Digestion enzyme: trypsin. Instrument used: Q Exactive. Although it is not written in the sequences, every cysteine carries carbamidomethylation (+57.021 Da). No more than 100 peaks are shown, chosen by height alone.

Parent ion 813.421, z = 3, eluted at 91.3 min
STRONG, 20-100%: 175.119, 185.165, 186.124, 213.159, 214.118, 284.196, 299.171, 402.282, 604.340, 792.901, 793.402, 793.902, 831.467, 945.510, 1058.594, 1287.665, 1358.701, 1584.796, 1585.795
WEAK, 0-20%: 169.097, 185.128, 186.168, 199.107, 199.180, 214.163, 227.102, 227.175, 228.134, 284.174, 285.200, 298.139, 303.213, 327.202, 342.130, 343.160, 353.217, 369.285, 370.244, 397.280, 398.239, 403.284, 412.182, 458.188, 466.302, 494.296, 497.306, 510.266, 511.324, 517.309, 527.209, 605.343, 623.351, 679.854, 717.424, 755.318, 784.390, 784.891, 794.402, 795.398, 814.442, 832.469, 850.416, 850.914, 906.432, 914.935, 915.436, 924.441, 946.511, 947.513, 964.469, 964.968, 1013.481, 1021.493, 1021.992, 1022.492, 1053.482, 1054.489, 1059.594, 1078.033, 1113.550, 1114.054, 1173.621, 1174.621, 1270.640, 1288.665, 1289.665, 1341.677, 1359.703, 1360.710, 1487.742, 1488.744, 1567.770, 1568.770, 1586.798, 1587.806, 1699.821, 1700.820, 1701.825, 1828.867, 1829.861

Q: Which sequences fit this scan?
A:
- VIAINVEDPEANDLNNISDVKR 0.99

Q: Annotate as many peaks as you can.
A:
- 175.119: y1
- 303.213: y2
- 402.282: y3
- 517.309: y4
- 604.340: y5
- 717.424: y6
- 831.467: y7
- 945.510: y8
- 1058.594: y9
- 1173.621: y10
- 1287.665: y11
- 1358.701: y12
- 679.854: y12²⁺
- 1487.742: y13
- 1584.796: y14
- 792.901: y14²⁺
- 1699.821: y15
- 850.416: y15²⁺
- 1828.867: y16
- 914.935: y16²⁺
- 964.469: y17²⁺
- 1021.493: y18²⁺
- 1078.033: y19²⁺
- 1113.550: y20²⁺
- 213.159: b2
- 284.196: b3
- 397.280: b4
- 511.324: b5
- 1270.640: y11-NH3
- 1341.677: y12-NH3
- 1567.770: y14-NH3
- 784.390: y14-NH3²⁺
- 494.296: b5-NH3
- 185.165: a2
- 369.285: a4
- 185.128: int. IA
- 186.124: int. NV-CO
- 199.107: int. PE-CO
- 214.118: int. NV
- 227.102: int. PE
- 228.134: int. IN
- 298.139: int. PEA
- 299.171: int. AIN
- 327.202: int. INV
- 342.130: int. EDP
- 343.160: int. NVE
- 398.239: int. AINV
- 412.182: int. PEAN
- 458.188: int. NVED
- 527.209: int. PEAND
- 186.168: a2+i
- 214.163: b2+i
- 285.200: b3+i
- 403.284: y3+i
- 605.343: y5+i
- 784.891: y14-NH3²⁺+i
- 793.402: y14²⁺+i
- 793.902: y14²⁺+2i
- 794.402: y14²⁺+3i
- 832.469: y7+i
- 850.914: y15²⁺+i
- 915.436: y16²⁺+i
- 946.511: y8+i
- 947.513: y8+2i
- 964.968: y17²⁺+i
- 1021.992: y18²⁺+i
- 1022.492: y18²⁺+2i
- 1059.594: y9+i
- 1114.054: y20²⁺+i
- 1174.621: y10+i
- 1288.665: y11+i
- 1289.665: y11+2i
- 1359.703: y12+i
- 1360.710: y12+2i
- 1488.744: y13+i
- 1568.770: y14-NH3+i
- 1585.795: y14+i
- 1586.798: y14+2i
- 1587.806: y14+3i
- 1700.820: y15+i
- 1701.825: y15+2i
- 1829.861: y16+i